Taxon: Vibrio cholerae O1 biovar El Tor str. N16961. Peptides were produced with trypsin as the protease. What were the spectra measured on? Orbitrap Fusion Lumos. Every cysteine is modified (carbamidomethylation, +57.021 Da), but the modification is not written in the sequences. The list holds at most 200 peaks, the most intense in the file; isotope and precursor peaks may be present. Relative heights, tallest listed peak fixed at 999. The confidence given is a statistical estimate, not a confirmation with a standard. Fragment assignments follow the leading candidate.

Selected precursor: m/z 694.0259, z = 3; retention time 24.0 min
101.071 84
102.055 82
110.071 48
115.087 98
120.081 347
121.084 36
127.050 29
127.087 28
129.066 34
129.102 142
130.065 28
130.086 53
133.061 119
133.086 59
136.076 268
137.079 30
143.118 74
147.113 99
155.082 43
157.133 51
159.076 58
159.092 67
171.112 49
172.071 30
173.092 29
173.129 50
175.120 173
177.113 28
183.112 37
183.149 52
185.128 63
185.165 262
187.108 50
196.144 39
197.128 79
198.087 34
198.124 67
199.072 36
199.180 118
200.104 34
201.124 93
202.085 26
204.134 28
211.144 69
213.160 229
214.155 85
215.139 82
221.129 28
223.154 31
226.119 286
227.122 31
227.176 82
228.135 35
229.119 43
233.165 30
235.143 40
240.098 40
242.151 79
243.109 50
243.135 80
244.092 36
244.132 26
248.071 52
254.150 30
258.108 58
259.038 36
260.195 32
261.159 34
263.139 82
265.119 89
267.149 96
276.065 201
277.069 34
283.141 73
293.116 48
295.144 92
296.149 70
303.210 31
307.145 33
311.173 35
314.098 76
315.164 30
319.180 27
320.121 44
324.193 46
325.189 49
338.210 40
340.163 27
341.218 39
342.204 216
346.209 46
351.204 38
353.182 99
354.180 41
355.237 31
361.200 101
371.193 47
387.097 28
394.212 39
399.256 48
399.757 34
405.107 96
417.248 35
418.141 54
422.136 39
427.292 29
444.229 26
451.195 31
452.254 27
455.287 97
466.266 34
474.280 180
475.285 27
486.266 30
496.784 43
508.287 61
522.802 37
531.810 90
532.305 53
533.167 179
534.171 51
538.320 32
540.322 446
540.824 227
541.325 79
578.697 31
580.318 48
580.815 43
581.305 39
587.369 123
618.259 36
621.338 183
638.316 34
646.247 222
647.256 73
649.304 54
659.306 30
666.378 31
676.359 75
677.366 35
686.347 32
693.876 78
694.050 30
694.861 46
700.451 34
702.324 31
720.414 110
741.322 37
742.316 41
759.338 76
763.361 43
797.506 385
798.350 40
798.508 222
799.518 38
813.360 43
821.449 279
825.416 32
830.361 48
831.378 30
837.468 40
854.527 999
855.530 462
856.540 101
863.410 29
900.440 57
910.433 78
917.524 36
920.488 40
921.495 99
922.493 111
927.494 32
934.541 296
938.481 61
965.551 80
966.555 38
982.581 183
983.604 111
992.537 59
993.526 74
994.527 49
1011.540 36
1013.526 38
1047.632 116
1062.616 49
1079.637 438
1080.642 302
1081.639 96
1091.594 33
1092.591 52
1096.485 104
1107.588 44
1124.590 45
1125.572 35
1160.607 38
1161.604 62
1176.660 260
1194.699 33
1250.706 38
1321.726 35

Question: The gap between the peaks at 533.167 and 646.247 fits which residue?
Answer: Subtraction gives 113.080, which matches the residue mass of leucine or isoleucine (L/I) (113.084).

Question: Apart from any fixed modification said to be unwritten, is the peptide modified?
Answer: No, nothing to report.

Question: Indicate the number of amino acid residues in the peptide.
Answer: 18 amino acid residues.

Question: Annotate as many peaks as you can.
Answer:
101.071 immonium Q
102.055 immonium E
159.092 immonium W
175.120 y1
242.151 int(LAG)
243.109 int(AGN)
248.071 a2
276.065 b2
277.069 b2 iso1
283.141 int(PQG)
340.163 int(NPQ)
353.182 int(EQL-H2O)
355.237 int(QLL)
361.200 y2
371.193 int(EQL)
387.097 b3-H2O
399.256 y6++
399.757 y6++ iso1
405.107 b3
418.141 int(CEQ)
474.280 y3
475.285 y3 iso1
531.810 y9-NH3++
533.167 b4
534.171 b4 iso1
540.322 y9++
540.824 y9++ iso1
541.325 y9++ iso2
587.369 y4
618.259 a5
646.247 b5
647.256 b5 iso1
700.451 y5
741.322 b6-H2O
742.316 b6-NH3
759.338 b6
797.506 y6
798.508 y6 iso1
799.518 y6 iso2
830.361 b7
854.527 y7
855.530 y7 iso1
856.540 y7 iso2
965.551 y8-NH3
966.555 y8-NH3 iso1
982.581 y8
1062.616 y9-NH3
1079.637 y9
1080.642 y9 iso1
1081.639 y9 iso2
1176.660 y10-NH3
1250.706 y11
1321.726 y12

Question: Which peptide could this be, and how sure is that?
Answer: DCEQLLAGNPQGPLLLWR (prob. 99%)
Probable co-eluting peptide: LVEILTVFGAAQK (2+, m/z 694.91): y1 147.113, b2 213.160, b3 342.204, y3 346.209, y4 417.248, b4 455.287, y6 621.338, y8 821.449, y9 934.541